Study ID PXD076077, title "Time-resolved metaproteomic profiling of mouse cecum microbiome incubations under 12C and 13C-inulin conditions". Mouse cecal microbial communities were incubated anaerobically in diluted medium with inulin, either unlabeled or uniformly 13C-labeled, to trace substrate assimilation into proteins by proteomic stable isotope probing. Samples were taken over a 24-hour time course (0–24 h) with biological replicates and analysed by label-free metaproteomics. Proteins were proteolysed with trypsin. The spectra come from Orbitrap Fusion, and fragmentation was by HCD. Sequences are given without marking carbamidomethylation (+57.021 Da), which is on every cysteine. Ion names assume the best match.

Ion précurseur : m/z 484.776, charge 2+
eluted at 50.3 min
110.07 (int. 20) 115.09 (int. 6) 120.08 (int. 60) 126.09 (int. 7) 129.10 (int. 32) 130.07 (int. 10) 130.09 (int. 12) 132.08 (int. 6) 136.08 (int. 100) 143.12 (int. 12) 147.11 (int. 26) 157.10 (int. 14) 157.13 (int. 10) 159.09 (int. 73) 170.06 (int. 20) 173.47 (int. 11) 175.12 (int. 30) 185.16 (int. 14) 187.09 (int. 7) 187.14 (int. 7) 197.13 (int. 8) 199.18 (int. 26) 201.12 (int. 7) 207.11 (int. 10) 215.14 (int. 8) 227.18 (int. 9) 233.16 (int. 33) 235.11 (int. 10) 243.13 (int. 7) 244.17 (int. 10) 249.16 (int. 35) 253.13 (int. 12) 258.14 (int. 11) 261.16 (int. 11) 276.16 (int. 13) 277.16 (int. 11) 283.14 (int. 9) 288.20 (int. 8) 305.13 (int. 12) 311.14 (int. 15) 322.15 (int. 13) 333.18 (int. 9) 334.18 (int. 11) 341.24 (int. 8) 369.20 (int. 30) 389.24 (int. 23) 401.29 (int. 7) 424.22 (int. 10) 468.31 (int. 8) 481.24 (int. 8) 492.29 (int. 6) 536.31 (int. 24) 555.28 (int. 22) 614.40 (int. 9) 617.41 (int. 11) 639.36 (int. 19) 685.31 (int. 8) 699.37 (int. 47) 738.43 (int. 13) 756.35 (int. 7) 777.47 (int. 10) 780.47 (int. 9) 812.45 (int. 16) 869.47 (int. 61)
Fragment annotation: 147.11 [y1 +K]; 276.16 [y2 +E]; 389.24 [y3 +L]; 536.31 [y4 +F]; 699.37 [y5 +Y]; 812.45 [y6 +I]; 869.47 [y7 +G]; 157.10 [b2 +VG]; 130.09 [y1-17]; 258.14 [y2-18]; 129.10 [a2]; 334.18 [internal GIY]; 424.22 [internal IYF]; 481.24 [internal GIYF]; 120.08 [immonium F]; 136.08 [immonium Y]
Possible identities:
1) VGIYFLEK (secure)
Modified residues: none; Chemical formula: C48H73N9O12; Explained intensity: 41%; Cleavages seen: 7 of 7; Precursor neutral mass: 967.537 Da; Residues the ladder does not order: none